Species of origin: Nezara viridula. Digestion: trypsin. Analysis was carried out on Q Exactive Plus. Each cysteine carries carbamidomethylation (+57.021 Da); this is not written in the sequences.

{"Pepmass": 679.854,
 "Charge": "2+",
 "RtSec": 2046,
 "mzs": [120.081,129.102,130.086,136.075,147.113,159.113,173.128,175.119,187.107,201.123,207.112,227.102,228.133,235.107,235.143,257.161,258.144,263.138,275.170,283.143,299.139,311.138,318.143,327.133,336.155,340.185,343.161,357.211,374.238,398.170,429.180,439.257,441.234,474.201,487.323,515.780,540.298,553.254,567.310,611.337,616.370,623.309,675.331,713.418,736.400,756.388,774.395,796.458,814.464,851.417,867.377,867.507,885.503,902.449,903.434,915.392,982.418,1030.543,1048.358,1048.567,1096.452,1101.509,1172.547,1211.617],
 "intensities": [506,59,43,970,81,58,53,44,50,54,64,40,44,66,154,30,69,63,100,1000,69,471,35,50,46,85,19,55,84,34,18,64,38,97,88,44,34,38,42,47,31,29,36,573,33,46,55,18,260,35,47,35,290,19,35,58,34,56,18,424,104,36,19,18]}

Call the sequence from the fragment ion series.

The precursor at m/z 679.854, charge 2+, has a neutral mass of 1357.693 Da.

The y-ion series, read from the C-terminus, with a start of 19.018 (water plus a proton):
y1 147.113: +128.095 = K
y2 275.170: +128.057 = Q
y3 374.238: +99.068 = V
y4 487.323: +113.085 = L/I
y5 616.370: +129.047 = E
y6 713.418: +97.048 = P
y7 814.464: +101.046 = T
y8 885.503: +71.039 = A
y9 1048.567: +163.064 = Y
y10 1211.617: +163.050 = Y
Remaining mass between the last y ion and MH+: 147.08 = F

Reading the b ions from the N-terminus, with a proton (1.007) as the start:
b2 311.138: +310.131 = maybe F + Y; order not shown
b3 474.201: +163.063 = Y

Peptide match FYYATPELVQK; calc. mass 1357.692 Da. The masses do not tell L from I, so that choice is not read from the ladders.

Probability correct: 99%
Interpreted peaks:
- a2, 283.143
- Y immonium, 136.075
- y6, 713.418
- F immonium, 120.081
- b2, 311.138
- y9, 1048.567
- y8, 885.503
- y7, 814.464
- y2, 275.170
- b3, 474.201
- y4, 487.323
- internal PEL, 340.185
- y3, 374.238
- y1, 147.113
- internal YY-CO, 299.139
- y2-NH3, 258.144
- internal YA, 235.107
- internal PELV, 439.257
- internal YA-CO, 207.112
- y1-H2O, 129.102
- y9-H2O, 1030.543
- y6++, 357.211
- internal YY, 327.133
- internal YAT, 336.155
- y9-H2O++, 515.780
- internal VQ, 228.133
- y1-NH3, 130.086
- internal PELVQ, 567.310
- internal PE, 227.102
- internal TPEL, 441.234
- internal YAT-H2O, 318.143
- internal YYA, 398.170
- y5, 616.370
- y2-H2O, 257.161
- y7-H2O, 796.458
- y10, 1211.617